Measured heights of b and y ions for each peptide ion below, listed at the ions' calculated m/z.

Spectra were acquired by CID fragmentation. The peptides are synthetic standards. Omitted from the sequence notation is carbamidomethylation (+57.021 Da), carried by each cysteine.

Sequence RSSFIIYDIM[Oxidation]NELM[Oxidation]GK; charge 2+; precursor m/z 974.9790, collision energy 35
331.172; 31 = b3
351.170; 126 = y3
464.254; 106 = y4
478.241; 113 = b4
484.233; 33 = y8^2
548.295; 68 = b9^2
591.325; 294 = b5
593.296; 158 = y5
623.278; 58 = y10^2
704.409; 671 = b6
707.339; 151 = y6
736.362; 75 = y12^2
743.356; 172 = b12^2
853.412; 53 = y14^2
854.375; 190 = y7
867.472; 607 = b7
873.415; 286 = b14^2
901.926; 394 = b15^2
967.459; 195 = y8
982.499; 1000 = b8
1082.486; 194 = y9
1095.583; 433 = b9
1242.619; 214 = b10
1245.549; 273 = y10
1356.662; 79 = b11
1358.633; 167 = y11
1471.717; 50 = y12
1485.704; 177 = b12
1598.788; 174 = b13
1618.786; 44 = y13
1705.818; 85 = y14
1745.824; 86 = b14
1792.850; 27 = y15
1802.845; 73 = b15

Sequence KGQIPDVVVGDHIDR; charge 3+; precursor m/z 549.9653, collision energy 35
175.119; 101 = y1
186.124; 44 = b2
202.119; 3 = y3^2
214.137; 18 = b4^2
270.648; 151 = y4^2
290.146; 77 = y2
314.182; 29 = b3
320.177; 15 = b6^2
328.162; 86 = y5^2
356.672; 281 = y6^2
369.711; 59 = b7^2
403.230; 176 = y3
406.206; 605 = y7^2
419.245; 111 = b8^2
427.266; 145 = b4
455.741; 129 = y8^2
468.779; 209 = b9^2
497.290; 74 = b10^2
505.275; 407 = y9^2
524.319; 145 = b5
540.289; 755 = y4
554.803; 2 = b11^2
611.315; 823 = y11^2
623.333; 108 = b12^2
639.346; 390 = b6
655.316; 242 = y5
667.857; 266 = y12^2
679.875; 70 = b13^2
712.337; 1000 = y6
731.886; 71 = y13^2
737.388; 442 = b14^2
738.414; 704 = b7
760.397; 714 = y14^2
811.406; 550 = y7
837.483; 622 = b8
910.474; 106 = y8
936.551; 109 = b9
993.573; 23 = b10
1009.543; 13 = y9
1108.600; 69 = b11
1124.569; 13 = y10
1221.622; 81 = y11

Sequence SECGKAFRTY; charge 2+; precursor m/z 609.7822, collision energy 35
182.081; 11 = y1
217.082; 46 = b2
283.129; 23 = y2
317.137; 1 = b6^2
329.171; 16 = y5^2
377.113; 57 = b3
390.671; 3 = b7^2
393.219; 28 = y6^2
421.730; 22 = y7^2
434.134; 33 = b4
439.230; 134 = y3
468.721; 124 = b8^2
501.745; 1000 = y8^2
519.245; 159 = b9^2
562.229; 50 = b5
566.266; 62 = y9^2
586.298; 244 = y4
633.266; 63 = b6
657.336; 463 = y5
780.334; 59 = b7
785.430; 79 = y6
842.452; 238 = y7
936.436; 28 = b8
1002.483; 100 = y8
1037.483; 25 = b9
1131.525; 1 = y9

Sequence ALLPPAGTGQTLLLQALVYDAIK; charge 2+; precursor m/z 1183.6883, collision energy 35
331.234; 1 = y3
395.265; 1 = b4
446.261; 3 = y4
492.318; 1 = b5
563.355; 4 = b6
609.324; 16 = y5
620.377; 2 = b7
623.874; 1 = y11^2
680.416; 1 = y12^2
708.393; 9 = y6
721.424; 8 = b8
730.940; 11 = y13^2
778.446; 2 = b9
821.477; 9 = y7
823.480; 4 = y15^2
892.514; 15 = y8
902.514; 1 = y17^2
906.504; 6 = b10
938.033; 2 = y18^2
986.559; 4 = y19^2
1007.552; 8 = b11
1020.572; 32 = y9
1035.086; 1000 = y20^2
1091.628; 79 = y21^2
1120.636; 10 = b12
1133.656; 23 = y10
1233.720; 12 = b13
1246.741; 21 = y11
1346.804; 13 = b14
1359.825; 12 = y12
1460.872; 19 = y13
1474.863; 9 = b15
1545.900; 7 = b16
1588.931; 6 = y14
1645.952; 17 = y15
1658.984; 8 = b17
1747.000; 9 = y16
1758.052; 13 = b18
1804.021; 17 = y17
1875.059; 2 = y18
1921.116; 4 = b19
1972.111; 17 = y19

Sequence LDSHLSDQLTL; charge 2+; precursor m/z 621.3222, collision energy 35
229.118; 8 = b2
233.150; 198 = y2
316.150; 5 = b3
327.166; 1 = b6^2
346.234; 30 = y3
384.680; 1 = b7^2
448.709; 21 = b8^2
453.209; 19 = b4
474.292; 22 = y4
505.251; 116 = b9^2
507.267; 1 = y9^2
555.775; 1000 = b10^2
564.780; 29 = y10^2
566.293; 76 = b5
589.319; 39 = y5
653.325; 50 = b6
676.351; 30 = y6
768.352; 66 = b7
789.435; 13 = y7
896.411; 124 = b8
926.494; 6 = y8
1009.495; 500 = b9
1013.526; 14 = y9
1110.543; 40 = b10
1128.553; 4 = y10

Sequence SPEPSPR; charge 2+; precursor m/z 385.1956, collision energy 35
175.119; 167 = y1
185.092; 264 = b2
272.172; 224 = y2
293.153; 39 = y5^2
314.135; 452 = b3
341.680; 472 = y6^2
359.204; 156 = y3
411.187; 17 = b4
456.257; 1000 = y4
498.219; 53 = b5
585.299; 301 = y5
595.272; 66 = b6
682.352; 17 = y6

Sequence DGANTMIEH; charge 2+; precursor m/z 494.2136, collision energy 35
156.077; 364 = y1
173.056; 219 = b2
244.093; 415 = b3
265.126; 14 = y4^2
285.119; 185 = y2
358.136; 308 = b4
372.671; 149 = y6^2
398.203; 633 = y3
408.189; 272 = y7^2
436.700; 348 = y8^2
459.183; 708 = b5
529.244; 719 = y4
590.224; 222 = b6
630.292; 833 = y5
703.308; 123 = b7
744.334; 1000 = y6
815.372; 153 = y7
832.351; 138 = b8
872.393; 9 = y8

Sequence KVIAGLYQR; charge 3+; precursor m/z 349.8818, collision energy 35
152.092; 12 = y2^2
171.131; 7 = b3^2
175.119; 54 = y1
228.171; 5 = b2
233.624; 501 = y3^2
235.160; 13 = b5^2
290.166; 109 = y4^2
291.702; 220 = b6^2
303.178; 269 = y2
318.677; 45 = y5^2
341.255; 106 = b3
373.234; 169 = b7^2
410.737; 13 = y7^2
412.292; 44 = b4
437.263; 60 = b8^2
460.272; 12 = y8^2
466.241; 1000 = y3
469.313; 698 = b5
579.325; 8 = y4
582.397; 399 = b6
636.346; 8 = y5
707.383; 1 = y6
745.461; 9 = b7

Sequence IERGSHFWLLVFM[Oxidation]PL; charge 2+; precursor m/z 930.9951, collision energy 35
376.190; 56 = y3
399.235; 42 = b3
414.212; 20 = b7^2
456.257; 36 = b4
507.251; 70 = b8^2
523.258; 66 = y4
543.289; 75 = b5
620.335; 116 = b10^2
622.327; 53 = y5
669.870; 194 = b11^2
680.347; 86 = b6
703.370; 55 = y11^2
735.411; 181 = y6
743.404; 530 = b12^2
816.921; 1000 = b13^2
827.416; 293 = b7
848.495; 160 = y7
865.448; 448 = b14^2
874.453; 318 = y14^2
1013.495; 94 = b8
1034.574; 118 = y8
1126.579; 219 = b9
1181.643; 40 = y9
1239.663; 318 = b10
1318.702; 19 = y10
1338.732; 336 = b11
1405.734; 17 = y11
1462.755; 26 = y12
1485.800; 169 = b12
1618.856; 50 = y13
1632.836; 185 = b13
1747.899; 4 = y14

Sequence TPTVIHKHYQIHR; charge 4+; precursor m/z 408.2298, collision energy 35
156.593; 4 = y2^2
175.119; 30 = y1
185.112; 1 = y4^3
199.108; 48 = b2
213.135; 2 = y3^2
259.825; 2 = b7^3
277.164; 1 = y4^2
285.152; 9 = y6^3
300.155; 3 = b3
305.512; 1 = b8^3
312.178; 36 = y2
325.187; 11 = b6^2
327.851; 20 = y7^3
358.696; 109 = y5^2
359.866; 15 = b9^3
373.537; 41 = y8^3
402.552; 21 = b10^3
411.232; 18 = y9^3
425.262; 48 = y3
427.225; 65 = y6^2
440.247; 29 = b11^3
444.255; 50 = y10^3
457.764; 14 = b8^2
477.937; 643 = y11^3
485.933; 48 = b12^3
491.272; 58 = y7^2
510.288; 1000 = y12^3
512.308; 17 = b5
539.296; 5 = b9^2
553.320; 17 = y4
559.802; 59 = y8^2
603.325; 1 = b10^2
616.344; 38 = y9^2
649.367; 3 = b6
659.867; 7 = b11^2
665.878; 31 = y10^2
716.384; 22 = y5
716.402; 22 = y11^2
728.396; 1 = b12^2
777.462; 1 = b7
853.443; 5 = y6

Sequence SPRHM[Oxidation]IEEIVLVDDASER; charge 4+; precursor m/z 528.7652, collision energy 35
160.089; 1 = b4^3
171.100; 3 = b3^2
175.119; 25 = y1
185.092; 16 = b2
196.100; 1 = y3^2
209.101; 1 = b5^3
231.619; 8 = y4^2
289.132; 22 = y5^2
304.162; 37 = y2
313.147; 10 = b5^2
341.193; 7 = b3
346.646; 104 = y6^2
369.689; 8 = b6^2
370.518; 4 = b9^3
391.194; 222 = y3
396.180; 128 = y7^2
403.541; 25 = b10^3
434.211; 12 = b7^2
441.236; 200 = b11^3
452.722; 58 = y8^2
462.231; 138 = y4
474.259; 651 = b12^3
478.252; 34 = b4
498.732; 27 = b8^2
502.256; 35 = y9^2
512.601; 84 = b13^3
550.943; 61 = b14^3
555.274; 82 = b9^2
558.798; 13 = y10^2
574.622; 145 = b15^3
577.258; 155 = y5
591.289; 19 = y15^3
603.633; 50 = b16^3
604.808; 512 = b10^2
625.287; 24 = b5
643.323; 20 = y16^3
661.350; 1000 = b11^2
675.674; 41 = y17^3
687.841; 15 = y12^2
692.285; 345 = y6
710.884; 251 = b12^2
738.372; 4 = b6
744.383; 37 = y13^2
768.398; 63 = b13^2
791.353; 62 = y7
825.911; 112 = b14^2
861.430; 8 = b15^2
867.414; 3 = b7
886.430; 9 = y15^2
904.437; 7 = y8
969.467; 1 = b17^2
996.457; 1 = b8
1003.505; 2 = y9
1109.541; 1 = b9

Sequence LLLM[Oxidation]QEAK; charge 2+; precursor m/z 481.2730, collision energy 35
147.113; 19 = y1
218.150; 74 = y2
227.175; 265 = b2
311.647; 2 = y5^2
340.259; 42 = b3
347.193; 15 = y3
368.189; 228 = y6^2
424.731; 82 = y7^2
475.251; 41 = y4
487.295; 5 = b4
615.353; 15 = b5
622.286; 186 = y5
735.371; 1000 = y6
744.396; 77 = b6
815.433; 62 = b7
848.455; 58 = y7

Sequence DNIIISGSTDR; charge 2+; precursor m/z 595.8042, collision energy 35
175.119; 9 = y1
230.077; 215 = b2
268.127; 1 = y5^2
290.146; 24 = y2
343.161; 492 = b3
368.185; 4 = y7^2
391.194; 66 = y3
424.727; 8 = y8^2
456.245; 546 = b4
478.226; 107 = y4
481.269; 36 = y9^2
535.247; 465 = y5
538.291; 15 = y10^2
569.329; 519 = b5
622.279; 841 = y6
656.361; 274 = b6
713.383; 52 = b7
735.363; 1000 = y7
800.415; 45 = b8
848.447; 713 = y8
901.463; 12 = b9
961.531; 90 = y9
1016.490; 15 = b10

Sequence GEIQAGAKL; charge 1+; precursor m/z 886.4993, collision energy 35
260.197; 34 = y2
300.155; 154 = b3
331.234; 44 = y3
388.255; 281 = y4
428.214; 134 = b4
459.293; 453 = y5
499.251; 165 = b5
556.273; 69 = b6
587.351; 193 = y6
627.310; 953 = b7
700.435; 1000 = y7
755.405; 158 = b8
829.478; 12 = y8